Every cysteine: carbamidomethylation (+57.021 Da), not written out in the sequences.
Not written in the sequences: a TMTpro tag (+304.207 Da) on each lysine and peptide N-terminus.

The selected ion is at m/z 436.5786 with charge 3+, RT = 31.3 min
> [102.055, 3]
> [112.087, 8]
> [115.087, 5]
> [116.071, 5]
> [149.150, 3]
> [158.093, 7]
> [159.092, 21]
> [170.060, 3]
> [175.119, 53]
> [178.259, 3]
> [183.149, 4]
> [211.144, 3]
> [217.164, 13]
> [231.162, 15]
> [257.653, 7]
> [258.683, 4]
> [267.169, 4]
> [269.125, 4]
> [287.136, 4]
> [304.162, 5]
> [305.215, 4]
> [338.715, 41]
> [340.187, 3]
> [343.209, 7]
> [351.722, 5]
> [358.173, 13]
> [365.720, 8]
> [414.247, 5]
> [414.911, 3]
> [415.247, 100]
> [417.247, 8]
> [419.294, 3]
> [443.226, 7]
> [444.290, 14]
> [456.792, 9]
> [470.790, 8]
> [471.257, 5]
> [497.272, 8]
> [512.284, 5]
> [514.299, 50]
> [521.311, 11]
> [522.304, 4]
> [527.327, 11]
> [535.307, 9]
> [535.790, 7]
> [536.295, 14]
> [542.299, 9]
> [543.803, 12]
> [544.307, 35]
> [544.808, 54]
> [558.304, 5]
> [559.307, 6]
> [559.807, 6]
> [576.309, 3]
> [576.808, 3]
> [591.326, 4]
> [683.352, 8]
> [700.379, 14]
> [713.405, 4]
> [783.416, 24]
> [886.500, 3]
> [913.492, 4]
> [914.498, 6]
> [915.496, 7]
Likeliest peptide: RM[Oxidation]WPLER - high
Formula: C52[13C]7H95N15[15N]2O14S
Precursor error: -0.1 ppm
Share of listed intensity explained: 47%
From protein: NADH dehydrogenase [ubiquinone] 1 beta subcomplex subunit 6 (Ndufb6, Q3UIU2)
Residues: 39-45
Species: Mus musculus
Precursor neutral mass: 1306.714 Da
Fragment assignments: 415.247 prec-CH4SO 3+; 175.119 y1; 514.299 y4; 783.416 y6-CH4SO; 159.092 W immonium; 231.162 b1 2+; 700.379 y5; 417.247 y3; 683.352 y5-NH3; 112.087 R-NH3 immonium; 497.272 y4-NH3; 257.653 y4 2+; 158.093 y1-NH3; 558.304 b6-H2O 2+; 304.162 y2; 305.215 whole tag; 287.136 y2-NH3; 591.326 b2-NH3; 340.187 PLE internal; 102.055 E immonium

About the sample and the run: Organism(s): Mus musculus. Conditions of this sample: material: heart. Cleavage enzyme: trypsin. The fragmentation method was HCD, and the measurements were made on Orbitrap Fusion Lumos.